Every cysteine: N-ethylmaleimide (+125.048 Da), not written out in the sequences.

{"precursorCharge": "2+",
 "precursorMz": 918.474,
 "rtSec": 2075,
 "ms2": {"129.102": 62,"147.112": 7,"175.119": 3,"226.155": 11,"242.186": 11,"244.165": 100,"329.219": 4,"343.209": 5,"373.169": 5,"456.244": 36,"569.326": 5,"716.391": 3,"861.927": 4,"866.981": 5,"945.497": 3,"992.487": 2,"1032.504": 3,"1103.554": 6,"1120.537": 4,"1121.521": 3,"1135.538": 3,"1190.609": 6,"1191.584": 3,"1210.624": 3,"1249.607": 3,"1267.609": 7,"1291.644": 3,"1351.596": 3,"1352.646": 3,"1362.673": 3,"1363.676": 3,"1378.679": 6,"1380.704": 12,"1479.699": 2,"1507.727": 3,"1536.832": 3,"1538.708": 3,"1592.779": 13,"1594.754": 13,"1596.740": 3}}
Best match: IKSESTSGTTQFIPDPK
Confidence in the match: 0.99
Molecular formula: C80H130N20O29
Calculated monoisotopic mass: 1834.9313 Da
Bond coverage: 14 of 16
Observed mass: 1834.933 Da
Fragment matches: 129.102: y1-H2O, 147.112: y1, 226.155: y2-H2O, 242.186: b2, 244.165: y2, 329.219: b3, 456.244: y4, 569.326: y5, 716.391: y6, 861.927: y16 2+, 945.497: y8, 992.487: b10, 1103.554: y10, 1120.537: b11, 1190.609: y11, 1249.607: b12-H2O, 1267.609: b12, 1291.644: y12, 1362.673: b13-H2O, 1363.676: b13-NH3, 1378.679: y13, 1380.704: b13, 1507.727: y14, 1592.779: b15, 1594.754: y15

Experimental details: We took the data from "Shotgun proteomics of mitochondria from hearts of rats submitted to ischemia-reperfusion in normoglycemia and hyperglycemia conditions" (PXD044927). The analysed material came from Rattus norvegicus. Sample details: material: cardiac mitochondria; treatment: ex vivo ischemia-reperfusion; medium: hyperglycemic Krebs-Henseleit buffer. The proteins had been digested by trypsin. Mass spectrometer used: Q Exactive HF.